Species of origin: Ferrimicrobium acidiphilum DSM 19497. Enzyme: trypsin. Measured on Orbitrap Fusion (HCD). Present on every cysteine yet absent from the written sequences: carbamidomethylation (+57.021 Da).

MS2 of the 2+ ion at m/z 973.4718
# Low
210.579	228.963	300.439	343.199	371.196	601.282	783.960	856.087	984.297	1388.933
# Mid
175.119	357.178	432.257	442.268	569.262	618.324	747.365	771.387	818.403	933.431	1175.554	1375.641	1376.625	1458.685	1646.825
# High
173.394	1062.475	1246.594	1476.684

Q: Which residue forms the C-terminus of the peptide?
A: That is arginine (R).

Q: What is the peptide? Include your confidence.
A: {"VAEGITEALQ(+0.98)DAEADSAVR": "99%"}

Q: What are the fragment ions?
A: 175.119 y1 | 357.178 b4 | 371.196 int(AEGI) | 432.257 y4 | 618.324 y6 | 747.365 y7 | 771.387 b8 | 818.403 y8 | 933.431 y9 | 1062.475 y10 | 1175.554 y11 | 1246.594 y12 | 1375.641 y13 | 1458.685 y14-H2O | 1476.684 y14

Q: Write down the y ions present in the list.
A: y1, y4, y6, y7, y8, y9, y10, y11, y12, y13 and y14.